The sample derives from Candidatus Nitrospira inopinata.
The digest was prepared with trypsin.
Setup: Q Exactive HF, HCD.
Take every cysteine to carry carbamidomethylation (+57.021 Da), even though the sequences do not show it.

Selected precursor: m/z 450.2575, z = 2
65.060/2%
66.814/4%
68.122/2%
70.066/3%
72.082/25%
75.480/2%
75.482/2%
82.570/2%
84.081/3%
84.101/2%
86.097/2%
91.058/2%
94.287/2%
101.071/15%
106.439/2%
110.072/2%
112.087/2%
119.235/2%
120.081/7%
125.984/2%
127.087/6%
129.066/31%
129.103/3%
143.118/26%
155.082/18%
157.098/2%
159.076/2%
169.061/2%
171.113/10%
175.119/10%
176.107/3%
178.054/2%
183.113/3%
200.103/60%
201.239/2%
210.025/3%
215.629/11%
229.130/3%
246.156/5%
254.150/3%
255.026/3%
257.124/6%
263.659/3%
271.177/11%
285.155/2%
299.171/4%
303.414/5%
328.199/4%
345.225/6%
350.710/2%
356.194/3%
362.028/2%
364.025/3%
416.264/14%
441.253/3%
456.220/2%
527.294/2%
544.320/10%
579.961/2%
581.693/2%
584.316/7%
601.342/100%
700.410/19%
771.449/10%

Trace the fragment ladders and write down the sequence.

The 2+ precursor ion, m/z 450.2575, has neutral mass 898.500 Da.

With water plus a proton (19.018) as the starting point, the y ladder from the C-terminus reads:
y1 175.119: +156.101 = R
y2 246.156: +71.037 = A
y3 345.225: +99.069 = V
y4 416.264: +71.039 = A
y5 544.320: +128.056 = Q
y6 601.342: +57.022 = G
y7 700.410: +99.068 = V
y8 771.449: +71.039 = A
Gap from the last y ion to MH+: 128.06 = perhaps Q, or A + G (order unknown)

b ions, from the N-terminus, starting at a proton (1.007):
b? 129.066: +128.059 = perhaps Q, or A + G (order unknown)
b? 200.103: +71.037 = A
b? 299.171: +99.068 = V
b? 356.194: +57.023 = G

Result: <gap 128.059>AVGQAVAR, incomplete where a mass is shown.

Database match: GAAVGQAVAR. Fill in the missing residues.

Gap 128.059 -> GA (128.059)
Peptide mass: 898.498 Da (calculated).

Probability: 0.99
Explained peaks: imm(V) at 72.08; a2 at 101.07; imm(R-NH3) at 112.09; b2 at 129.07; VG-CO internal at 129.10; AV-CO internal at 143.12; VG internal at 157.10; AV internal at 171.11; y1 at 175.12; b3 at 200.10; y2-NH3 at 229.13; y2 at 246.16; GQA internal at 257.12; a4 at 271.18; VGQ internal at 285.16; b4 at 299.17; y3-NH3 at 328.20; y3 at 345.23; y7++ at 350.71; b5 at 356.19; y4 at 416.26; p-H2O++ at 441.25; y5-NH3 at 527.29; y5 at 544.32; y6-NH3 at 584.32; y6 at 601.34; y7 at 700.41; y8 at 771.45